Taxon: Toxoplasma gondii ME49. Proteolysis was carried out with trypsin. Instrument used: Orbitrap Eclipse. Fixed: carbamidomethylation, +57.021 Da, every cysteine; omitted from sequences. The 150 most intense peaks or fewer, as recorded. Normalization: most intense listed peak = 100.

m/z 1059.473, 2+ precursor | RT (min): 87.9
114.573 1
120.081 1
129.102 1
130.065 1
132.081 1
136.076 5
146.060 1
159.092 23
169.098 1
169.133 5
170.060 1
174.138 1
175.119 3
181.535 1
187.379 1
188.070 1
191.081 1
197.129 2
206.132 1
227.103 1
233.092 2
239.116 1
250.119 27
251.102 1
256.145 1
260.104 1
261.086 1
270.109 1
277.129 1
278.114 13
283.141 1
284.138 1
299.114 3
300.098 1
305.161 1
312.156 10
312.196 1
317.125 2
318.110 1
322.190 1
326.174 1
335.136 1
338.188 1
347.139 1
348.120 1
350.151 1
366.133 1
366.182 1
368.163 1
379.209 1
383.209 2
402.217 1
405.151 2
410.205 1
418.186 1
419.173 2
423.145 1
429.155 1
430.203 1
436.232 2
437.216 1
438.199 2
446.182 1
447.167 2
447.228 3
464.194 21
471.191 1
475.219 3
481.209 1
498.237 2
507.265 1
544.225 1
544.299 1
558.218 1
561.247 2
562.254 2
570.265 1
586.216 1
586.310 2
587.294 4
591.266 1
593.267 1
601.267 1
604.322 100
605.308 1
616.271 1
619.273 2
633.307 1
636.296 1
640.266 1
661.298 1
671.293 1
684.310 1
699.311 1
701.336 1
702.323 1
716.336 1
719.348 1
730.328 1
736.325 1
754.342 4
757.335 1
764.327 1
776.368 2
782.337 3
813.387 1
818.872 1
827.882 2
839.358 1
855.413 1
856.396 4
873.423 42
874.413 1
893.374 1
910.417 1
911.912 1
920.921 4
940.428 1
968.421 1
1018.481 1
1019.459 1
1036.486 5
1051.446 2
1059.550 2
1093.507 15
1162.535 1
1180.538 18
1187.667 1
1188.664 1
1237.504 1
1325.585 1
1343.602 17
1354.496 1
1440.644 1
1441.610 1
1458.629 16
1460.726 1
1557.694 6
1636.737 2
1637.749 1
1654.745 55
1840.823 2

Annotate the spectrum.
175.119 [y1]; 322.190 [y2]; 379.209 [y3]; 436.232 [y4]; 507.265 [y5]; 604.322 [y6]; 719.348 [y7]; 776.368 [y8]; 873.423 [y9]; 437.216 [y9^2]; 1036.486 [y10]; 1093.507 [y11]; 1180.538 [y12]; 1343.602 [y13]; 1458.629 [y14]; 1557.694 [y15]; 1654.745 [y16]; 827.882 [y16^2]; 1840.823 [y17]; 920.921 [y17^2]; 278.114 [b2]; 464.194 [b3]; 561.247 [b4]; 305.161 [y2-NH3]; 587.294 [y6-NH3]; 701.336 [y7-H2O]; 702.323 [y7-NH3]; 855.413 [y9-H2O]; 856.396 [y9-NH3]; 1018.481 [y10-H2O]; 1019.459 [y10-NH3]; 1162.535 [y12-H2O]; 1325.585 [y13-H2O]; 1441.610 [y14-NH3]; 1636.737 [y16-H2O]; 818.872 [y16-H2O^2]; 911.912 [y17-H2O^2]; 260.104 [b2-H2O]; 261.086 [b2-NH3]; 446.182 [b3-H2O]; 447.167 [b3-NH3]; 544.225 [b4-NH3]; 757.335 [b6-H2O]; 250.119 [a2]; 169.098 [internal PA]; 169.133 [internal PV-CO]; 197.129 [internal PV]; 233.092 [internal YS-H2O]; 251.102 [internal YS]; 256.145 [internal WP-CO]; 270.109 [internal PGD]; 283.141 [internal PAGG]; 284.138 [internal WP]; 312.156 [internal PVD]; 348.120 [internal DYS-H2O]; 350.151 [internal YW]; 366.133 [internal DYS]; 383.209 [internal WPV]; 438.199 [internal PGDPA]; 471.191 [internal YSGY]; 475.219 [internal PVDY]; 498.237 [internal WPVD]; 562.254 [internal PVDYS]; 619.273 [internal PVDYSG]; 120.081 [immonium F]; 136.076 [immonium Y]; 159.092 [immonium W]; 1637.749 [y16-H2O isotope]

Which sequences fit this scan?
NYWPVDYSGYPGDPAGGFR - almost certain

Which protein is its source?
Inner membrane complex protein 18 (TGME49_295360, A0A125YNR8), residues 80 to 98.

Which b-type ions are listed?
b2, b3 and b4.

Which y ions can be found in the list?
y1, y2, y3, y4, y5, y6, y7, y8, y9, y10, y11, y12, y13, y14, y15, y16 and y17.